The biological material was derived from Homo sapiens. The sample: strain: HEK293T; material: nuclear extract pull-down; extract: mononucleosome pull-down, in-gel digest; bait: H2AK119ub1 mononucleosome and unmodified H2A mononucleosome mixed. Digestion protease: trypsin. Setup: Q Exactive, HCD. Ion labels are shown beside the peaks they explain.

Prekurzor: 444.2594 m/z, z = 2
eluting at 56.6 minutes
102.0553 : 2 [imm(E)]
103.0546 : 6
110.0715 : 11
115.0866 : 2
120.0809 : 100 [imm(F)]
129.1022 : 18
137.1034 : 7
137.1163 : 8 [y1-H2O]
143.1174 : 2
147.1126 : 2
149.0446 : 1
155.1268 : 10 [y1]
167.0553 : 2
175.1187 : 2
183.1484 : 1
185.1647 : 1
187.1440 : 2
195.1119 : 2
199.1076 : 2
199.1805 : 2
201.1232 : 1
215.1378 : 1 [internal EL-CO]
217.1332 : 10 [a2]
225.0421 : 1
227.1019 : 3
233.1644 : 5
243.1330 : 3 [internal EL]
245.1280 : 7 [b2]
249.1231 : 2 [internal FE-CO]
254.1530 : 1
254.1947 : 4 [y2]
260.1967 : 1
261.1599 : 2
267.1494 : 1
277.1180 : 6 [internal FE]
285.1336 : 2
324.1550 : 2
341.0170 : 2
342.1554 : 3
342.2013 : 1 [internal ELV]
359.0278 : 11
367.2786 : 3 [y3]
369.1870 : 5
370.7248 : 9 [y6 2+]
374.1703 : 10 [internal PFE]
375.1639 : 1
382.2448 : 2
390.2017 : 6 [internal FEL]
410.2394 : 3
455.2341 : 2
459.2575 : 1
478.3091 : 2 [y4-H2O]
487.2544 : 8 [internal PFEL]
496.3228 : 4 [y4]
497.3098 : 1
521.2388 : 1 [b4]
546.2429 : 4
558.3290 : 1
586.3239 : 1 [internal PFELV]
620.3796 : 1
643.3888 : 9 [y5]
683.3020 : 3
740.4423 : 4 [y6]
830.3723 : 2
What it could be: {"FPFELVK(+8)": "probable", "FPFEIVK(+8)": "unlikely"}
These differ only by I and L, which have the same mass.
Mods: a heavy SILAC label on K7
Molecular formula: C39[13C]6H66N6[15N]2O10
Calculated mass: 886.5044 Da
Mass error: -0.2 ppm
Backbone bonds with an ion: 6 of 6
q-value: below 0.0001
Measured neutral mass: 886.504 Da